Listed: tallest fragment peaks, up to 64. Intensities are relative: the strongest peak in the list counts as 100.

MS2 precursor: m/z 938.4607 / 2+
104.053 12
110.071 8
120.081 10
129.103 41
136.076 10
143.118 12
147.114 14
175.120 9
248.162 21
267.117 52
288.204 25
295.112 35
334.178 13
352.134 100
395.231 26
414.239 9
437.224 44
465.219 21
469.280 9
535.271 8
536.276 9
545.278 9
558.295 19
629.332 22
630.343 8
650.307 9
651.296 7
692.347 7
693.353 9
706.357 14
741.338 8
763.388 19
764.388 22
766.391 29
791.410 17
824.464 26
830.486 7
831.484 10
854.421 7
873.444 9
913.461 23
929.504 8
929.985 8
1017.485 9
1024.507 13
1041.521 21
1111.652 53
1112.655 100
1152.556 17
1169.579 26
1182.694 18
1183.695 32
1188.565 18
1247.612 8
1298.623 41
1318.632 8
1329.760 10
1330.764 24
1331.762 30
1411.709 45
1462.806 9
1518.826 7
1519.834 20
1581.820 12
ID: MYGILEQQFHAYFTK - high, 99%
PTMs: none; Mass error: +2.3 ppm; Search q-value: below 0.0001; Protein: Small ribosomal subunit protein uS4 (rpsD, Q72CF5); Neutral mass: 1874.907 Da; Order not fixed by the main ion series: M1-Y2
Peak labels: immonium M (104.053); immonium H (110.071); immonium F (120.081); y1-H2O (129.103); immonium Y (136.076); y1 (147.114); y2 (248.162); a2 (267.117); b2 (295.112); int(YGI) (334.178); b3 (352.134); y3 (395.231); a4 (437.224); b4 (465.219); y4 (558.295); y5 (629.332); y11(2+) (706.357); y6 (766.391); y13(2+) (791.410); y7 (913.461); y8 (1041.521); y9-NH3 (1152.556); y9 (1169.579); y10 (1298.623); b11 (1318.632); y11 (1411.709); y13 (1581.820)
Likely co-fragmented peptide: IDKGMFAPAIVTINDLR [z=2] - y1 (175.120); y2 (288.204); b4 (414.239); b5 (545.278); b6 (692.347); b7 (763.388); y10 (1111.652); y11 (1182.694); y12 (1329.760)

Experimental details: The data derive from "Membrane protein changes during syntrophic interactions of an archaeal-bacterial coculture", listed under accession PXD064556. Species listed for the study: Nitratidesulfovibrio vulgaris str. Hildenborough and Methanococcus maripaludis S2. The sample: material: whole cells; medium: CCMA medium, anaerobic, 37 °C; time: stationary phase. Enzyme: trypsin. Note that the data were acquired on Orbitrap Exploris 480 with HCD fragmentation.